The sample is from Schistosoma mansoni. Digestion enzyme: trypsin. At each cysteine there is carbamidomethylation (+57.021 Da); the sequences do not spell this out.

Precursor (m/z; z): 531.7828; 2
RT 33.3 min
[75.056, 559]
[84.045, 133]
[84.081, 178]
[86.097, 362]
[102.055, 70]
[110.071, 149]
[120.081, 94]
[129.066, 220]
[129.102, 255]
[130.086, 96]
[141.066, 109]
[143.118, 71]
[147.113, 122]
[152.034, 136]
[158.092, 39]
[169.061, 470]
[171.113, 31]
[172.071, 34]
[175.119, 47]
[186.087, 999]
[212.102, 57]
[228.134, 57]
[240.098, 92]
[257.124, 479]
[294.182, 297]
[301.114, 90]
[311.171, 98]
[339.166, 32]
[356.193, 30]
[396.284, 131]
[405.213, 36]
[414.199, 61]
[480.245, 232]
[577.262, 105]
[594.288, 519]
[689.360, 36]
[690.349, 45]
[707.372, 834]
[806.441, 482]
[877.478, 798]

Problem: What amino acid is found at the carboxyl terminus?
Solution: Lysine, symbol K.

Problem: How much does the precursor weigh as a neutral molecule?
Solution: That works out to 1061.551 Da: (m/z − 1.00728) × 2.

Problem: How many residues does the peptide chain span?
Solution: 10 residues in total.

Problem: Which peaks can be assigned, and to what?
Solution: b2 at 186.087, y6 at 707.372, y8 at 877.478, y5 at 594.288, y7 at 806.441, b3 at 257.124, b2-NH3 at 169.061, immonium L/I at 86.097, y2 at 294.182, y1-H2O at 129.102, y4 at 480.245, immonium K-NH3 at 84.081, immonium E-H2O at 84.045, y1 at 147.113, y5-NH3 at 577.262, y1-NH3 at 130.086, immonium F at 120.081, b3-NH3 at 240.098, internal NGE at 301.114, internal AV-CO at 143.118, immonium E at 102.055, internal INGE at 414.199, internal IN at 228.134, y6-NH3 at 690.349, a2 at 158.092, y3-H2O at 405.213, y6-H2O at 689.360, internal NG at 172.071, b4-NH3 at 339.166, internal AV at 171.113, b4 at 356.193

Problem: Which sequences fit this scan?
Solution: GQAVINGEFK
Probability: 0.99

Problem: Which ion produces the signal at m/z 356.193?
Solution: The identity of the m/z 356.193 peak is b4: the first 4 residues (GQAV), charge 1+.

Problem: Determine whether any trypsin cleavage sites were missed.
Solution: Zero.

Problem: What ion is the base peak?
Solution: It is b2 at m/z 186.087: the first 2 residues (GQ), charge 1+.

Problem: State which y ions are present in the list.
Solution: y1, y2, y4, y5, y6, y7 and y8.